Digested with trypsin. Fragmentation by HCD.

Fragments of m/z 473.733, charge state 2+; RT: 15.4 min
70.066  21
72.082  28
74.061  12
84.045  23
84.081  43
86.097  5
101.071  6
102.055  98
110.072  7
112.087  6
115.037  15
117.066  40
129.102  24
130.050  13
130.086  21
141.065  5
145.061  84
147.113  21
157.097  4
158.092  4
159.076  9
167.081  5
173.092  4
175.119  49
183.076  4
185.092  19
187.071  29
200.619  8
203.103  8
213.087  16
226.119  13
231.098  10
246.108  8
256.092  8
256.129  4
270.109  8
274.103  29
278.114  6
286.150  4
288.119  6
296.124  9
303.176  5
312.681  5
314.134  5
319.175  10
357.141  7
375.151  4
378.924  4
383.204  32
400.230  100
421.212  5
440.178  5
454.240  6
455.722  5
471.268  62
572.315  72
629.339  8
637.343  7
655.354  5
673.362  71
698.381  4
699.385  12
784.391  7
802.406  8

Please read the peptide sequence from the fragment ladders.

With a charge of 2+, the precursor at m/z 473.733 amounts to 945.451 Da as a neutral molecule.

Stepping through the y ions from the C-terminus, beginning from water plus a proton (19.018):
y1 175.119: +156.101 = R
y2 303.176: +128.057 = Q
y3 400.230: +97.054 = P
y4 471.268: +71.038 = A
y5 572.315: +101.047 = T
y6 673.362: +101.047 = T
y7 802.406: +129.044 = E
From the last y ion up to MH+: 144.05 = a mass that would fit G + S

For the b series, read from the N-terminus and start from a proton (1.007):
b2 145.061: +144.054 = a mass that would fit G + S
b3 274.103: +129.042 = E
b4 375.151: +101.048 = T

Putting the steps together: [144.054 Da]ETTAPQR. This is not a full sequence.

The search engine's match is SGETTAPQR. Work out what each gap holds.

- SG: calculated 144.053, observed 144.054
Its calculated mass is 945.452 Da, and the precursor gives 945.451.

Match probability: 0.99
Fragment assignments:
mz,ion
70.066,imm(P)
74.061,imm(T)
84.045,imm(E-H2O)
101.071,imm(Q)
102.055,imm(E)
112.087,imm(R-NH3)
117.066,a2
145.061,b2
158.092,y1-NH3
159.076,internal-GE-CO
173.092,internal-TA
175.119,y1
185.092,internal-TT-H2O
187.071,internal-GE
203.103,internal-TT
213.087,internal-ET-H2O
226.119,internal-PQ
231.098,internal-ET
246.108,a3
256.092,b3-H2O
270.109,internal-GET-H2O
274.103,b3
286.150,y2-NH3
288.119,internal-GET
303.176,y2
357.141,b4-H2O
375.151,b4
383.204,y3-NH3
400.230,y3
421.212,y8-H2O++
454.240,y4-NH3
471.268,y4
572.315,y5
655.354,y6-H2O
673.362,y6
784.391,y7-H2O
802.406,y7